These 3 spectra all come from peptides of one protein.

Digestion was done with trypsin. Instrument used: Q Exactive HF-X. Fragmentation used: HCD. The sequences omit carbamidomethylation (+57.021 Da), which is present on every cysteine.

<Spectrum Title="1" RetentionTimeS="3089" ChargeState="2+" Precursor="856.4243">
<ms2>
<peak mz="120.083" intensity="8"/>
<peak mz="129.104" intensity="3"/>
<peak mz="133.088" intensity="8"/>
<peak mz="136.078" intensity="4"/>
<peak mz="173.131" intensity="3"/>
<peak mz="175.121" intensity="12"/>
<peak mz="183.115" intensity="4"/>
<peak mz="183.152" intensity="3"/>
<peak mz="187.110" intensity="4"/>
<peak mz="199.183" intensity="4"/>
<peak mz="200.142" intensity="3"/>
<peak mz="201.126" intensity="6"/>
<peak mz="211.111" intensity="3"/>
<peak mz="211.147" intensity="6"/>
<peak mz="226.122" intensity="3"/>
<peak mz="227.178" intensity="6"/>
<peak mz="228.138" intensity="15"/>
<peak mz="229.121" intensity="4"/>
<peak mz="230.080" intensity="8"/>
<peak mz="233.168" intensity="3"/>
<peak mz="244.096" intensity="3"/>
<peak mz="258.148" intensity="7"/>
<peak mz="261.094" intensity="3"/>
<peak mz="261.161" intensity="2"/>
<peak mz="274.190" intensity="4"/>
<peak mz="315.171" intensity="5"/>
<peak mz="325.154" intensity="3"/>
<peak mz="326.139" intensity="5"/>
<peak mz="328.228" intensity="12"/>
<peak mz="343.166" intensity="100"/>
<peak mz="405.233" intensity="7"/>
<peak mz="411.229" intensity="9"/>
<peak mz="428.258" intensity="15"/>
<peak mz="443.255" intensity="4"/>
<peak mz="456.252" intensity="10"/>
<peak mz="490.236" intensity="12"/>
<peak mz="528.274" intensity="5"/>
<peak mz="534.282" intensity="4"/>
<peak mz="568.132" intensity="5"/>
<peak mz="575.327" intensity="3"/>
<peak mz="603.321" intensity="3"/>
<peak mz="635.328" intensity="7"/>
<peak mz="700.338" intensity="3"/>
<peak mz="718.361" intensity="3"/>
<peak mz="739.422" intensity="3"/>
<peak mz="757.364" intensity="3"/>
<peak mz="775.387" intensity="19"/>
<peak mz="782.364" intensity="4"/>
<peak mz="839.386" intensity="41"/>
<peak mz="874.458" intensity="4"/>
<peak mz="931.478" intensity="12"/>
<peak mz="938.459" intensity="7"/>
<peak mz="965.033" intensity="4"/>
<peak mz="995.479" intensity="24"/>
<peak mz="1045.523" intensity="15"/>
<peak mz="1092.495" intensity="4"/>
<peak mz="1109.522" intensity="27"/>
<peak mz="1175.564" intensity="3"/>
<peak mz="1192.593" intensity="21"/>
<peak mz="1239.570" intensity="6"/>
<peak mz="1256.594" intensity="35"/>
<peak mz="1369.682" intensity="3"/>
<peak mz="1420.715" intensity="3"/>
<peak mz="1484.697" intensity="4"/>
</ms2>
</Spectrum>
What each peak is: {"immonium F": 120.083, "y1": 175.121, "a2": 200.142, "DI-CO internal": 201.126, "b2-NH3": 211.111, "b2": 228.138, "DI internal": 229.121, "ND internal": 230.080, "IF-CO internal": 233.168, "EM internal": 261.094, "IF internal": 261.161, "y2": 274.190, "a3": 315.171, "b3-H2O": 325.154, "b3-NH3": 326.139, "b3": 343.166, "y3": 405.233, "a4": 428.258, "b4": 456.252, "NDIF internal": 490.236, "y4": 534.282, "a5": 575.327, "b5": 603.321, "y5": 635.328, "b6-NH3": 700.338, "y6-CH4SO": 718.361, "b7-NH3": 757.364, "y7-CH4SO": 775.387, "y6": 782.364, "y7": 839.386, "y8-CH4SO": 874.458, "y9-CH4SO": 931.478, "y8": 938.459, "y9": 995.479, "y10-CH4SO": 1045.523, "y10-NH3": 1092.495, "y10": 1109.522, "y11-CH4SO": 1192.593, "y11-NH3": 1239.570, "y11": 1256.594, "y12": 1369.682, "y13-CH4SO": 1420.715, "y13": 1484.697}
Call: INDIFNGVGM[Oxidation]TEMVR
Chance of being right: 99%

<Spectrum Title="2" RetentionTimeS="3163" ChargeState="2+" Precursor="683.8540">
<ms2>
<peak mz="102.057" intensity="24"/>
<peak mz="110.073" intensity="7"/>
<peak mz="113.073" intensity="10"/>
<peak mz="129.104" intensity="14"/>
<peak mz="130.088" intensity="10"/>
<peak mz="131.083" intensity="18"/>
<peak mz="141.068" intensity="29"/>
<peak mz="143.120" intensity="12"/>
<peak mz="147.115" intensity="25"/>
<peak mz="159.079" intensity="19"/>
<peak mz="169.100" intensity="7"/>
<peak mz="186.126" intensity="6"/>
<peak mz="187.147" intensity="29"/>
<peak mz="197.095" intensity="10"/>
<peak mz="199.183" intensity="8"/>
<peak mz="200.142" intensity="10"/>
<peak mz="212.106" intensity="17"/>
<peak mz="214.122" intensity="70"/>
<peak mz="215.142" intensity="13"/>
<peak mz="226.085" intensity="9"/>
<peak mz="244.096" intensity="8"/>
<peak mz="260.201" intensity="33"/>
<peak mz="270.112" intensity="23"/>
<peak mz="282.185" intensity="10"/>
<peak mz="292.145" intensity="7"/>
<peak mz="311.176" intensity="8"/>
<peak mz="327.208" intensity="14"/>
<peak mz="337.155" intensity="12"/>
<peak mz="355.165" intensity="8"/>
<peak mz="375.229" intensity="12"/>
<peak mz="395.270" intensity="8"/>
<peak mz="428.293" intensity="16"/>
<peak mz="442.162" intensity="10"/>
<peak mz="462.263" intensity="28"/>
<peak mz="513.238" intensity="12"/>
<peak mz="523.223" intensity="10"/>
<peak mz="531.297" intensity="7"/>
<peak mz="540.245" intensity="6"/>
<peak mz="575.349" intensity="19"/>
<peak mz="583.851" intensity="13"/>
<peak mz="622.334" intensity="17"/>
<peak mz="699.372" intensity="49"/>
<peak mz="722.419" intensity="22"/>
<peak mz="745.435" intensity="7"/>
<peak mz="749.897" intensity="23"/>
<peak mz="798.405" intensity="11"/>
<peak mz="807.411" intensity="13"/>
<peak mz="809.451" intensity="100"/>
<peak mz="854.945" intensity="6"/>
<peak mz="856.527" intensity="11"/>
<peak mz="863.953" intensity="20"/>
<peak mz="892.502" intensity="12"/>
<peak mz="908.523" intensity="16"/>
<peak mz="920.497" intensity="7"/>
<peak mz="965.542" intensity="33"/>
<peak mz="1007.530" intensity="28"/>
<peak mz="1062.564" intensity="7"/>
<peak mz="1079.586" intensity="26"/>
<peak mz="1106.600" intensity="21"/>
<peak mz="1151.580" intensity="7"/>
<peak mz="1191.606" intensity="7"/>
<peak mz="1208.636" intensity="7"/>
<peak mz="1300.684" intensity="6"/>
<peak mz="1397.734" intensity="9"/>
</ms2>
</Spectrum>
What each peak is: {"immonium E": 102.057, "y1-H2O": 129.104, "y1-NH3": 130.088, "a2": 131.083, "b2-H2O": 141.068, "y1": 147.115, "b2": 159.079, "EN-H2O internal": 226.085, "EN internal": 244.096, "y2": 260.201, "b3-H2O": 270.112, "y3": 375.229, "b5-NH3": 442.162, "y4": 462.263, "y10-H2O²⁺": 531.297, "b6-H2O": 540.245, "y5": 575.349, "y6": 722.419, "y7": 809.451, "y8": 908.523, "y9": 965.542, "y10-NH3": 1062.564, "y10": 1079.586, "y11-NH3": 1191.606, "y11": 1208.636}
Call: GTENGVSFLSDLK
Chance of being right: 99%

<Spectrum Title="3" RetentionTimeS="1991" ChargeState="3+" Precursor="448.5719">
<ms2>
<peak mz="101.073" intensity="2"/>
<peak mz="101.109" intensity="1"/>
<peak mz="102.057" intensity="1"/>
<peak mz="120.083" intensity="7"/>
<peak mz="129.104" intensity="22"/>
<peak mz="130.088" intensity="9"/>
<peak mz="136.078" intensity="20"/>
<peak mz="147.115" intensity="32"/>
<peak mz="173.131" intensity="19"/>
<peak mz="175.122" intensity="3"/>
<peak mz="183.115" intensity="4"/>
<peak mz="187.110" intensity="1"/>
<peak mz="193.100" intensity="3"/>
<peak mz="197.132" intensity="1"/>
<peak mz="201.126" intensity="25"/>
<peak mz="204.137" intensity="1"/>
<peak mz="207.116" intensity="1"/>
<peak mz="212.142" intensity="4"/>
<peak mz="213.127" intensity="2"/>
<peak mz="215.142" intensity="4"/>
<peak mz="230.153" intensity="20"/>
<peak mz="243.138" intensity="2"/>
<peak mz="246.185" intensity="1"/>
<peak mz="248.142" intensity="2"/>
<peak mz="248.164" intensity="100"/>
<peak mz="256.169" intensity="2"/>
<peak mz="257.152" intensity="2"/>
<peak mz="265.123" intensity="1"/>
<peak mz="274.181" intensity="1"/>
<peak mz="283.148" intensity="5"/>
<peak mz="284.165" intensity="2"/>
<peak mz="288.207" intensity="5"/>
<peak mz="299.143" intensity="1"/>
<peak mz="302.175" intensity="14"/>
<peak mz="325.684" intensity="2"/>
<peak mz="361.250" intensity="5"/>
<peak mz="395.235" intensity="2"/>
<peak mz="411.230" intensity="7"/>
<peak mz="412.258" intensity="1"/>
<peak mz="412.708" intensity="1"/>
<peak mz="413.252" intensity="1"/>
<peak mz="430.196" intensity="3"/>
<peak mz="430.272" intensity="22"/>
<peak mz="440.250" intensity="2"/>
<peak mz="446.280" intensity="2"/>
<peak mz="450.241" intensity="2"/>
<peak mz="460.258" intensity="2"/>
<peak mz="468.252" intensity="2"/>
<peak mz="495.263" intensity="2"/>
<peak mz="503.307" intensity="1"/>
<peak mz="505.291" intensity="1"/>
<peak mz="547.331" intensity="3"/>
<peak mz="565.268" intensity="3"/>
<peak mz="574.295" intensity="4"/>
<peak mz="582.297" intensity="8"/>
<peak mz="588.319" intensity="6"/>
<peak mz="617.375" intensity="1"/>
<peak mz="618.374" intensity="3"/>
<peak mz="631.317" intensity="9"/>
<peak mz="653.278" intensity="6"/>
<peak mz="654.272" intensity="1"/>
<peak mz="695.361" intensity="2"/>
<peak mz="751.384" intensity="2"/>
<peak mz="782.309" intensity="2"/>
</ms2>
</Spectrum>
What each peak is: {"immonium K": 101.109, "a1": 102.057, "y1-H2O": 129.104, "y1-NH3": 130.088, "immonium Y": 136.078, "y1": 147.115, "a2": 201.126, "y2-H2O": 230.153, "y2": 248.164, "YT internal": 265.123, "y3": 411.230, "b4-H2O": 468.252, "y4": 574.295, "b5-H2O": 582.297, "y5": 631.317}
Call: EVKENLGYYTK
Chance of being right: 99%

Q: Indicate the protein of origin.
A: Phosphopentomutase (deoB, A0A4R9CID2, Carnobacterium divergens).

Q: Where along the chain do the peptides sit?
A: EVKENLGYYTK (62-72), INDIFNGVGMTEMVR (238-252), GTENGVSFLSDLK (376-388).

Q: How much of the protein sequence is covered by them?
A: 10%, that is 39 of 388 residues.